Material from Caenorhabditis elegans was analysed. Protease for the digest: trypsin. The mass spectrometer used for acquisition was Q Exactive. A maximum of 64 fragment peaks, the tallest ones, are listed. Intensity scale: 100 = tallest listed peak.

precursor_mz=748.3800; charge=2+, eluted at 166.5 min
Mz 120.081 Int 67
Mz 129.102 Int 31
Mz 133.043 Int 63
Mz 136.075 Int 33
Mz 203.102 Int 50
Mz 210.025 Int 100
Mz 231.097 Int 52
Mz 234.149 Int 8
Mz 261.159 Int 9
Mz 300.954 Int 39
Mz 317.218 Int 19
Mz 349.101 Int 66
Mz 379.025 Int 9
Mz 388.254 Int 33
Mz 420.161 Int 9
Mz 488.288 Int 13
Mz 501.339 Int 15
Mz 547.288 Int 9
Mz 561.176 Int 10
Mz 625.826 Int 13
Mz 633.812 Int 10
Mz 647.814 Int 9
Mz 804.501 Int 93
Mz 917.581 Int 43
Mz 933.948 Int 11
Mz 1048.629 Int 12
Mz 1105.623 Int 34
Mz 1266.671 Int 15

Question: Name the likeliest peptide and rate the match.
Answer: TEC[Carbamidomethyl]GMLGFVLALGK
Confidence in the match: fairly confident

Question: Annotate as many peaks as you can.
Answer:
Imm-F 120.081
y1-H2O 129.102
Imm-C(cam) 133.043
a2 203.102
b2 231.097
y3 317.218
int(C[Carbamidomethyl]GM) 349.101
y4 388.254
y5 501.339
b5-H2O 561.176
y8 804.501
y9 917.581
y10 1048.629

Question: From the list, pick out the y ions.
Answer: y3, y4, y5, y8, y9 and y10.

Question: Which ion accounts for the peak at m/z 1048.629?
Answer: m/z 1048.629, ion y10, the last 10 residues (MLGFVLALGK), charge 1+.

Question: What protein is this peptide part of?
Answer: Calcium-transporting ATPase (mca-3, O76832), residues 502 to 515.

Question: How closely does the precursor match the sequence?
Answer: The error is -8.0 ppm relative to the theoretical m/z of 748.3860.